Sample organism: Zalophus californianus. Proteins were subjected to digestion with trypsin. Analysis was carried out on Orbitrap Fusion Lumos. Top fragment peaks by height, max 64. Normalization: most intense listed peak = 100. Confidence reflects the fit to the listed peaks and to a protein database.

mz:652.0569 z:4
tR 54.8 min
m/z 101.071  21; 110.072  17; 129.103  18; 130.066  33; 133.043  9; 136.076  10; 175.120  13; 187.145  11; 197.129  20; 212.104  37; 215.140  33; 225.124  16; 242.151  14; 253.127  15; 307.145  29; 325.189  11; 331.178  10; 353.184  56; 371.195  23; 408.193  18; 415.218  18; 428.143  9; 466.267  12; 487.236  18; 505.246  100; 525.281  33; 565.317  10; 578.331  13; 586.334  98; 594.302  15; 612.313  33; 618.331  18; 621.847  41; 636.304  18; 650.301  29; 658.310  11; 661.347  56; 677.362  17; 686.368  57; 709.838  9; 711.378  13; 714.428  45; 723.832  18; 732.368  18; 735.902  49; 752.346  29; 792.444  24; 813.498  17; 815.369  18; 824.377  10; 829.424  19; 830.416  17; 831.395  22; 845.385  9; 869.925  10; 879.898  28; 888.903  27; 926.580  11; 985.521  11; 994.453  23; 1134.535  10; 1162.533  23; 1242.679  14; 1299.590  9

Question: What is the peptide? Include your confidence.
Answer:
1) RVGPDSVQC[+57.0215]YHFGWSPNLPTC[+57.0215]K	high

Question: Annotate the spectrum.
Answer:
  505.246 y4
  612.313 b6
  525.281 b5
  307.145 y2
  650.301 b11²⁺
  752.346 b13²⁺
  879.898 b15-H2O²⁺
  888.903 b15²⁺
  994.453 b17²⁺
  1162.533 b10
  101.071 immonium Q
  829.424 y7
  415.218 y7²⁺
  618.331 y5
  129.103 y1-H2O
  732.368 y6
  487.236 y4-H2O
  408.193 y3
  723.832 b12²⁺
  110.072 immonium H
  253.127 y4²⁺
  594.302 b6-H2O
  711.378 b7
  325.189 int. PNL
  136.076 immonium Y
  1134.535 a10
  1299.590 b11
  845.385 b14²⁺
  133.043 immonium C(cam)

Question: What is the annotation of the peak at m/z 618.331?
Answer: Peak m/z 618.331 -> y5: the last 5 residues (LPTCK), charge 1+.